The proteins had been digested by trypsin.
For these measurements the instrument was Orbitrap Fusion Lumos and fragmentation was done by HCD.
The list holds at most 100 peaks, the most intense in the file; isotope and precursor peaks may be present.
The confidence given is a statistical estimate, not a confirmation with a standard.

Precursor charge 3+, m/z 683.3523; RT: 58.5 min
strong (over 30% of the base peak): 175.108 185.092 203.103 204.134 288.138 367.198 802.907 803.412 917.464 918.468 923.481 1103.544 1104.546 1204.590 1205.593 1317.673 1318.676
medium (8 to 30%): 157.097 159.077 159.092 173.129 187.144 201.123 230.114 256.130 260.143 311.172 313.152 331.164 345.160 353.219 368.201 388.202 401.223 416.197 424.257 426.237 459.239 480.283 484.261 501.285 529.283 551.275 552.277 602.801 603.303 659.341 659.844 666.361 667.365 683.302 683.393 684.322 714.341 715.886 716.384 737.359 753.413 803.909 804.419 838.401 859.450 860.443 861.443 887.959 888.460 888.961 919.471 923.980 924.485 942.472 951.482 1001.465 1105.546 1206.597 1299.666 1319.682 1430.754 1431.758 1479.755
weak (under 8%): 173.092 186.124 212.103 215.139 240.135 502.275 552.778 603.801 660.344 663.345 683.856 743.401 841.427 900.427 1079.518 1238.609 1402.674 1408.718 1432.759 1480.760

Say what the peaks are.
159.092 (immonium W), 173.092 (internal TA), 175.108 (a2), 185.092 (b2-H2O), 186.124 (y2-H2O), 187.144 (internal LT-CO), 203.103 (b2), 204.134 (y2), 212.103 (internal TAG-H2O), 215.139 (internal LT), 230.114 (internal TAG), 256.130 (b3-H2O), 260.143 (internal LC[Propionamide]-CO), 288.138 (internal LC[Propionamide]), 313.152 (b4-H2O), 331.164 (b4), 345.160 (internal GLC[Propionamide]), 367.198 (y3), 368.201 (y3 isotope), 401.223 (internal LC[Propionamide]L), 416.197 (internal AGLC[Propionamide]), 426.237 (b5-H2O), 459.239 (y8^2), 480.283 (y4), 552.277 (y9^2), 552.778 (y9^2 isotope), 602.801 (y10^2), 603.303 (y10^2 isotope), 603.801 (y10^2 2nd isotope), 659.341 (y11^2), 659.844 (y11^2 isotope), 660.344 (y11^2 2nd isotope), 666.361 (y5), 667.365 (y5 isotope), 715.886 (y12^2), 716.384 (y12^2 isotope), 802.907 (y13^2), 803.412 (y13^2 isotope), 803.909 (y13^2 2nd isotope), 841.427 (b15^2), 859.450 (y14^2), 860.443 (y7), 861.443 (y7 isotope), 887.959 (y15^2), 888.460 (y15^2 isotope), 888.961 (y15^2 2nd isotope), 917.464 (y8), 918.468 (y8 isotope), 919.471 (y8 2nd isotope), 923.481 (y16^2), 923.980 (y16^2 isotope), 924.485 (y16^2 2nd isotope), 942.472 (b17-H2O^2), 951.482 (b17^2), 1103.544 (y9), 1104.546 (y9 isotope), 1105.546 (y9 2nd isotope), 1204.590 (y10), 1205.593 (y10 isotope), 1206.597 (y10 2nd isotope), 1299.666 (y11-H2O), 1317.673 (y11), 1318.676 (y11 isotope), 1319.682 (y11 2nd isotope), 1430.754 (y12), 1431.758 (y12 isotope), 1432.759 (y12 2nd isotope)

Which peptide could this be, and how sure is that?
1. TTAGLC[Propionamide]LLTWGGHWLYGK 0.90

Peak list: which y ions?
y2, y3, y4, y5, y7, y8, y9, y10, y11, y12, y13, y14, y15 and y16.

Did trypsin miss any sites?
Zero missed sites.